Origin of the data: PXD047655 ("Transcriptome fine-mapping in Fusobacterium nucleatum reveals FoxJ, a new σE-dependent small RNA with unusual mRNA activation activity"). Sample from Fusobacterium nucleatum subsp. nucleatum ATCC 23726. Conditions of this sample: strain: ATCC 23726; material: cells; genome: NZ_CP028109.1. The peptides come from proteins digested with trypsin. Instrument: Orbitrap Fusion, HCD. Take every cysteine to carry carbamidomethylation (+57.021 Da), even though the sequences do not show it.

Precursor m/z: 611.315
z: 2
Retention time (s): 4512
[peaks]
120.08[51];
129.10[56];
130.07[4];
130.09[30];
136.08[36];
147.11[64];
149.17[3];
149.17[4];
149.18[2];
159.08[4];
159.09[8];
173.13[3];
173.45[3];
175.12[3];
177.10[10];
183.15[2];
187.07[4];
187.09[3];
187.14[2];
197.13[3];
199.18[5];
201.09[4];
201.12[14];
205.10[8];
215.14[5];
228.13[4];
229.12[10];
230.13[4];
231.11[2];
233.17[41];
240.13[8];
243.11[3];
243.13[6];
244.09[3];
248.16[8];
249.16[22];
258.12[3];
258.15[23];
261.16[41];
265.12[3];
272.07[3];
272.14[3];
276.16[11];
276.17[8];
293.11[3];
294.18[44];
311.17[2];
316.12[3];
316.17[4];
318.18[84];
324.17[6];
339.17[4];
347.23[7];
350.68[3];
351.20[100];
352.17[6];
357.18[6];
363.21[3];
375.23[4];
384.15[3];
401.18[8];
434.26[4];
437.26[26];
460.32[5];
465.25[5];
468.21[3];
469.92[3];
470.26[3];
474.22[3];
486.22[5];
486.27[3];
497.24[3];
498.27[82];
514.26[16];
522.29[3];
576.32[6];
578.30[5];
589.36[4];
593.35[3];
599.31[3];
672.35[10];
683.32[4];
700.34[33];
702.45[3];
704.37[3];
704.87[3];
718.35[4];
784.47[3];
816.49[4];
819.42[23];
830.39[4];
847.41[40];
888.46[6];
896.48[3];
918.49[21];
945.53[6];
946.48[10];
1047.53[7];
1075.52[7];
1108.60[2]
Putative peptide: RDEIWFVEK (99%)
PTMs: none
Chemical formula: C57H84N14O16
Theoretical neutral mass: 1220.6190 Da
Protein: ATPase AAA-type core domain-containing protein (HMPREF0397_1131, D5RD46)
Species: Fusobacterium nucleatum
Measured neutral mass: 1220.615 Da
Peak identities:
  147.11 y1+
  129.10 y1-H2O+
  120.08 Imm-F
  847.41 b6+
  700.34 b5+
  130.09 y1-NH3+
  258.15 y2-H2O+
  819.42 a6+
  918.49 a7+
  514.26 b4+
  276.16 y2+
  946.48 b7+
  672.35 a5+
  159.09 Imm-W
  401.18 b3+
  1047.53 a8+
  1075.52 b8+
  375.23 y3+
  830.39 b6-NH3+
  683.32 b5-NH3+
  522.29 y4+
  272.14 b2+
  350.68 b5++
  497.24 b4-NH3+
  384.15 b3-NH3+
  486.27 a4+